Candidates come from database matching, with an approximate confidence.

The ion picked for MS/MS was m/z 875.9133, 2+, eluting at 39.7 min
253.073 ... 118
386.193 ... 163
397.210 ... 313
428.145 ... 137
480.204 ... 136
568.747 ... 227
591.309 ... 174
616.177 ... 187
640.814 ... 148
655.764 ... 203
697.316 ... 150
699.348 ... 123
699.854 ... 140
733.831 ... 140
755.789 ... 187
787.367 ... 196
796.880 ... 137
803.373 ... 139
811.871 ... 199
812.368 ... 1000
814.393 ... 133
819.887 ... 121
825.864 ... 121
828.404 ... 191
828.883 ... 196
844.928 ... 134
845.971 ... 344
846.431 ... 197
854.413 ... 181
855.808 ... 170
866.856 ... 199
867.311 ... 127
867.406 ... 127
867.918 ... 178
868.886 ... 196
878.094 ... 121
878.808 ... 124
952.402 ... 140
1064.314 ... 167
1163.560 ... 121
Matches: {"KPPVWEEDMELYSK": 0.60}
Ion assignments: 397.210 -> y3 +YSK, 811.871 -> y13++, 803.373 -> y13-NH3++, 867.406 -> p-NH3++

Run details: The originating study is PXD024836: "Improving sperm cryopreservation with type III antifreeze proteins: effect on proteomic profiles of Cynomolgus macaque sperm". Sample details: organism: Macaca fascicularis; material: sperm. Enzyme: trypsin. Instrument | timsTOF Pro.